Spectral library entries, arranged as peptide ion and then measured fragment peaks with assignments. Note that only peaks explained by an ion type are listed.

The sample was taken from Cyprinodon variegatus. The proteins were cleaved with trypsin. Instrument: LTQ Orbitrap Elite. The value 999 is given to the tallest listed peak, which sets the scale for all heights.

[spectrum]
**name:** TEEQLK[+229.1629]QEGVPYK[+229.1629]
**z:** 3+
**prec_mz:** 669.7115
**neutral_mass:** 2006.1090
mz  I  assignment
101.071  45  Q immonium
102.055  49  E immonium
203.103  412  a2
213.087  50  b2-H2O
230.170  679  whole tag
231.098  339  b2
315.131  45  internal-QEG
318.700  49  y3++
342.129  33  b3-H2O
360.140  68  b3
369.141  43  internal-EEQ-H2O
376.276  473  y1
387.151  23  internal-EEQ
470.189  31  b4-H2O
488.200  41  b4
539.339  421  y2
599.410  95  internal-QLK[+229.1629]
615.366  45  internal-K[+229.1629]QE
636.392  999  y3
672.386  63  internal-K[+229.1629]QEG
703.923  26  y8++
727.468  36  internal-QLK[+229.1629]Q
728.451  69  internal-EQLK[+229.1629]
735.457  44  y4
792.480  88  y5
921.528  24  y6
958.537  61  b6
1215.637  33  b8
1272.662  55  b9
Est. probability: 0.99

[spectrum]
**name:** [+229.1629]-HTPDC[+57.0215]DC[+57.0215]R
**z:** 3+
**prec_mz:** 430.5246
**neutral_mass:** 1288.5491
mz  I  assignment
110.071  50  H immonium
112.087  37  R-NH3 immonium
133.043  105  C(cam) immonium
158.092  63  y1-NH3
175.119  188  y1
185.092  55  internal-PD-CO
213.087  113  internal-PD
225.637  28  b2-H2O++
230.170  757  whole tag
248.071  31  internal-DC[+57.0215]-CO
276.065  101  internal-DC[+57.0215]
318.123  138  y2-NH3
335.150  721  y2
339.234  999  a1
367.229  951  b1
373.118  18  internal-PDC[+57.0215]
391.092  33  internal-DC[+57.0215]D
411.647  13  y6++
432.166  18  y3-H2O
433.150  37  y3-NH3
436.095  15  internal-C[+57.0215]DC[+57.0215]
440.283  219  a2
450.177  101  y3
450.266  55  b2-H2O
468.276  150  b2
488.144  21  internal-PDC[+57.0215]D
593.181  39  y4-NH3
610.207  288  y4
662.344  54  b4-H2O
680.357  18  b4
707.219  22  y5-H2O
708.207  40  y5-NH3
725.234  425  y5
805.261  20  y6-NH3
822.287  129  y6
Est. probability: 0.99

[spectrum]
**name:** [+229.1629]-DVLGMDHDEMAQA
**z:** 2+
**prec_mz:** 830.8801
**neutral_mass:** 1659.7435
mz  I  assignment
104.053  30  M immonium
110.071  336  H immonium
200.103  65  y2-H2O
225.099  53  internal-DH-CO
230.171  118  whole tag
253.093  92  internal-DH
345.198  100  b1
368.120  53  internal-DHD
444.266  105  b2
499.252  82  b7++
557.349  89  b3
614.370  135  b4
745.410  100  b5
860.439  559  b6
1094.508  97  b8-H2O
1112.525  999  b8
1241.565  193  b9
Est. probability: 0.99

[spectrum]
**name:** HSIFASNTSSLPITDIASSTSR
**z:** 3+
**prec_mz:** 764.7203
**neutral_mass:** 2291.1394
mz  I  assignment
110.071  423  H immonium
120.081  240  F immonium
158.093  151  y1-NH3
175.119  276  y1
197.104  131  a2
225.098  485  b2
312.191  149  internal-PIT
320.172  171  b3-H2O
330.167  135  internal-ITD
338.183  489  b3
346.173  202  y3-NH3
427.219  332  internal-PITD
485.253  561  b4
537.263  203  y5
556.289  196  b5
608.300  471  y6
625.307  246  b6-H2O
643.315  242  b6
721.383  419  y7
739.343  161  b7-H2O
757.353  158  b7
836.408  309  y8
937.457  691  y9
1014.460  179  b10-H2O
1050.535  349  y10
1129.582  306  y11-H2O
1147.592  999  y11
Est. probability: 0.99